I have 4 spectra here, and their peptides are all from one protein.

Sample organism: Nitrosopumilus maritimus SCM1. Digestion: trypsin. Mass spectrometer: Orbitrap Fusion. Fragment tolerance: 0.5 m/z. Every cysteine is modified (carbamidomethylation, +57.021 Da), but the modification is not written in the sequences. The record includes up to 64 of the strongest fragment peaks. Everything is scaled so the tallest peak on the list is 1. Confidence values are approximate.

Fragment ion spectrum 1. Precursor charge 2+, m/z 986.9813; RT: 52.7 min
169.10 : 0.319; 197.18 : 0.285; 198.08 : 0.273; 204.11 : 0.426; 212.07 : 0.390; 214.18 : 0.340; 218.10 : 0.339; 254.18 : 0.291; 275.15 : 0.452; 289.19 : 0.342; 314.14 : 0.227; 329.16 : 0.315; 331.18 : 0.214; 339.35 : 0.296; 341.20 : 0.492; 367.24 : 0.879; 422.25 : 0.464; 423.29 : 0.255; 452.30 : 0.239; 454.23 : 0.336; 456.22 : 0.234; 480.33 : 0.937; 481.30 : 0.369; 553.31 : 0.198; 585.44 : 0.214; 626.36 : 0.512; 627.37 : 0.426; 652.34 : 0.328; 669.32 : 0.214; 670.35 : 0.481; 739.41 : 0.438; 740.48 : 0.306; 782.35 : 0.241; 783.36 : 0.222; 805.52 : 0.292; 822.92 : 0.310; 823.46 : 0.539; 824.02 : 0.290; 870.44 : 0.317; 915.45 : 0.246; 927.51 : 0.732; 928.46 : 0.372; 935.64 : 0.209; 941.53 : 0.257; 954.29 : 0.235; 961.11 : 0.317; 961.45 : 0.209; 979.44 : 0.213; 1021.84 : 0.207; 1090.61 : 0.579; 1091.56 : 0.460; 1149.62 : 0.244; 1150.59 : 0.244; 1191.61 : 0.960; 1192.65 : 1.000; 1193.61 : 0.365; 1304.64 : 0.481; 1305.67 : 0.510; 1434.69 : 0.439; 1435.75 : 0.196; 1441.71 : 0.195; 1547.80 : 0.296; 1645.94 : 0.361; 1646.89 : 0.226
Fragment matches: 204.11 is y2+ +GK, 275.15 is y3+ +A, 422.25 is y4+ +F, 626.36 is y6+ +GF, 739.41 is y7+ +L, 870.44 is y8+ +M, 927.51 is y9+ +G, 1090.61 is y10+ +Y, 1191.61 is y11+ +T, 1304.64 is y12+ +L, 1547.80 is y14+ +NE, 822.92 is y15++ +P, 214.18 is b2+ +VN, 329.16 is b3+ +D, 669.32 is b6+ +PNE, 782.35 is b7+ +L, 197.18 is b2-NH3+, 928.46 is y9+ 13C, 1091.56 is y10+ 13C
Proposed peptide: VNDPNELTYGMLGFFAGK
Estimated confidence: 0.99

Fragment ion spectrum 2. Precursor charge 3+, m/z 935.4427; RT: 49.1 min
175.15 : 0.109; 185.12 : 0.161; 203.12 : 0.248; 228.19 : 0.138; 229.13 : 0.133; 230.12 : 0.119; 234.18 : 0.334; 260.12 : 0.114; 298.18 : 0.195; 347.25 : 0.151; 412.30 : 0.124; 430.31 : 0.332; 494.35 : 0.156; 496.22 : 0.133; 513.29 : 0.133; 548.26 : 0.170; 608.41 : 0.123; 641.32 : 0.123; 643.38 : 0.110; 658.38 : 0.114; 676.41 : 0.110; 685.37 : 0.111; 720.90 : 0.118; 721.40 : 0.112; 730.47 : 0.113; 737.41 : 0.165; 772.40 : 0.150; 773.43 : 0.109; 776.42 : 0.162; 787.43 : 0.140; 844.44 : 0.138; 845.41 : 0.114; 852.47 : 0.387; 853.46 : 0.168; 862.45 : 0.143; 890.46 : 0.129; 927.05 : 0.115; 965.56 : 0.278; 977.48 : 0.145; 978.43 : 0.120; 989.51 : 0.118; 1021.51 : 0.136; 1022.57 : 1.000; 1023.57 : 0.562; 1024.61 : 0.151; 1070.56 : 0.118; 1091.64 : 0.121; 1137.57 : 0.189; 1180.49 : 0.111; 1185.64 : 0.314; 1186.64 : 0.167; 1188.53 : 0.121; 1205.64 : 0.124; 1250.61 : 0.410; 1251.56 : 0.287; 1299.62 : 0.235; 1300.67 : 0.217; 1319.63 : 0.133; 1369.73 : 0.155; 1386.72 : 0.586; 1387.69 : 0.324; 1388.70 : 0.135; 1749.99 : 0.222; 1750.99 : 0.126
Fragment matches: 234.18 is y2+ +SK, 347.25 is y3+ +I, 494.35 is y4+ +F, 608.41 is y5+ +N, 737.41 is y6+ +E, 852.47 is y7+ +D, 965.56 is y8+ +L, 1022.57 is y9+ +G, 1185.64 is y10+ +Y, 1299.62 is y11+ +N, 1386.72 is y12+ +S, 203.12 is b2+ +TT, 430.31 is b4+ +LN, 658.38 is b6+ +PM, 862.45 is b8+ +GF, 977.48 is b9+ +D, 1205.64 is b11+ +ID, 1319.63 is b12+ +N, 185.12 is b2-H2O+, 298.18 is b3-H2O+, 412.30 is b4-H2O+, 641.32 is b6-NH3+, 844.44 is b8-H2O+, 175.15 is a2+, 1188.53 is b11-NH3+ or y21++, 853.46 is y7+ 13C, 1023.57 is y9+ 13C, 1186.64 is y10+ 13C, 1300.67 is y11+ 13C, 1387.69 is y12+ 13C
Proposed peptide: TTLNPMGFDIDNVSNYGLDENFISK
Estimated confidence: 0.99

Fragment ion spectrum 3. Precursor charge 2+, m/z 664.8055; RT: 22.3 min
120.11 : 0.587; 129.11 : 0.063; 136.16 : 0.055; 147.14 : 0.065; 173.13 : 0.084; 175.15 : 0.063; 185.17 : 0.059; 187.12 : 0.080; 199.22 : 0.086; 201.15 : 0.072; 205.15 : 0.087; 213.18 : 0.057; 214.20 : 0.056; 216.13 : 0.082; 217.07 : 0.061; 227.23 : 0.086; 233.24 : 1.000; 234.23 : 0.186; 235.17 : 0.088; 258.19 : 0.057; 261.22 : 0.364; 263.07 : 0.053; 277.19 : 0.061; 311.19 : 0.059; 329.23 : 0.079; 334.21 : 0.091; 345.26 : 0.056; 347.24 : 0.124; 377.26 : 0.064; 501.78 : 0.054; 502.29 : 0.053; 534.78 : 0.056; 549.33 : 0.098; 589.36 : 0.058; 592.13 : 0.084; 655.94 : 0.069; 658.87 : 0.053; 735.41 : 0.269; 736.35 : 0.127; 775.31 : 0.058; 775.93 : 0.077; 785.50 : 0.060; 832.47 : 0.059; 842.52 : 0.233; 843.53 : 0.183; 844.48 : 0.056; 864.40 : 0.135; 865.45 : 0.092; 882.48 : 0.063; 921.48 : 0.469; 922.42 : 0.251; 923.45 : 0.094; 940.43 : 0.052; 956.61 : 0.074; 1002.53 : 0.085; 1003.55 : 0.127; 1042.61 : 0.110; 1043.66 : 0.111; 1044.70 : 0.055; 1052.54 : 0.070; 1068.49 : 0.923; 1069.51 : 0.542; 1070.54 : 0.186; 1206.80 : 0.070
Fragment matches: 147.14 is y1+ +K, 347.24 is y3+ +AE, 549.33 is y5+ +SD, 735.41 is y7+ +GE, 864.40 is y8+ +E, 921.48 is y9+ +G, 1068.49 is y10+ +F, 534.78 is y10++, 261.22 is b2+ +FI, 129.11 is y1-H2O+, 258.19 is y2-H2O+, 329.23 is y3-H2O+, 233.24 is a2+, 655.94 is precursor-H2O++, 736.35 is y7+ 13C, 865.45 is y8+ 13C, 922.42 is y9+ 13C, 1069.51 is y10+ 13C
Proposed peptide: FIFGEGESDAEK
Estimated confidence: 0.99

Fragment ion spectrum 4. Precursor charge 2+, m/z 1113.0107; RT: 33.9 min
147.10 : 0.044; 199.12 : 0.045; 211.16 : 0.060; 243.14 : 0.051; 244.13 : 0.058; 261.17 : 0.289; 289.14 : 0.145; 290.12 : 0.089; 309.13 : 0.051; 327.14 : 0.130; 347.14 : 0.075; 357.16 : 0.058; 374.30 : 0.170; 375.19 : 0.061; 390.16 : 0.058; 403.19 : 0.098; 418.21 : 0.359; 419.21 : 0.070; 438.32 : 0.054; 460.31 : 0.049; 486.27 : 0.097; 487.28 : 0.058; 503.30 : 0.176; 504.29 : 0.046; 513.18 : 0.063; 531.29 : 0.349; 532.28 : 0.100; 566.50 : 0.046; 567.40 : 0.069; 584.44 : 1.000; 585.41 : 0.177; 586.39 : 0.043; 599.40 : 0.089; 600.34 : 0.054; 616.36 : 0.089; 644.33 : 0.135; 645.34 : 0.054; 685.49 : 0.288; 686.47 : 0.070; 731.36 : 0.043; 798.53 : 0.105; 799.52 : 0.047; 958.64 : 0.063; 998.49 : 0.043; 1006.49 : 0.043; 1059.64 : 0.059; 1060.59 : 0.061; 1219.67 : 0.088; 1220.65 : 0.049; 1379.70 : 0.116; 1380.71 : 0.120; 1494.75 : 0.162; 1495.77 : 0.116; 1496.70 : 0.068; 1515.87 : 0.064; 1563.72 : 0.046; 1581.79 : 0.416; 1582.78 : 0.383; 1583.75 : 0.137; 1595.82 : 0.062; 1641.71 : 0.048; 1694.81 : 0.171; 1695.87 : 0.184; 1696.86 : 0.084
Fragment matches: 147.10 is y1+ +K, 374.30 is y3+ +IN, 584.44 is y5+ +PL, 685.49 is y6+ +T, 798.53 is y7+ +L, 958.64 is y8+ +C, 1059.64 is y9+ +T, 1219.67 is y10+ +C, 1379.70 is y11+ +C, 1494.75 is y12+ +D, 1581.79 is y13+ +S, 1694.81 is y14+ +L, 289.14 is b3+ +AGC, 418.21 is b4+ +E, 531.29 is b5+ +I, 644.33 is b6+ +L, 731.36 is b7+ +S, 1006.49 is b9+ +DC, 1641.71 is b14+, 243.14 is y2-H2O+, 244.13 is y2-NH3+, 566.50 is y5-H2O+, 567.40 is y5-NH3+, 1563.72 is y13-H2O+, 513.18 is b5-H2O+, 390.16 is a4+, 503.30 is a5+, 616.36 is a6+, 261.17 is y2+ or a3+, 375.19 is y3+ 13C, 419.21 is b4+ 13C, 532.28 is b5+ 13C, 585.41 is y5+ 13C, 645.34 is b6+ 13C, 686.47 is y6+ 13C, 799.52 is y7+ 13C, 1220.65 is y10+ 13C, 1380.71 is y11+ 13C, 1495.77 is y12+ 13C, 1582.78 is y13+ 13C, 1695.87 is y14+ 13C
Proposed peptide: AGCEILSDCCTCLTPLINK
Estimated confidence: 0.99

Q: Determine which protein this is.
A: Phosphomevalonate dehydratase large subunit (Nmar_0053, A9A544).

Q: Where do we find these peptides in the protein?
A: TTLNPMGFDIDNVSNYGLDENFISK (75-99), VNDPNELTYGMLGFFAGK (188-205), FIFGEGESDAEK (240-251), AGCEILSDCCTCLTPLINK (327-345).

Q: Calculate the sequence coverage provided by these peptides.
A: Residues covered: 74; residues in the protein: 384; coverage: 19%.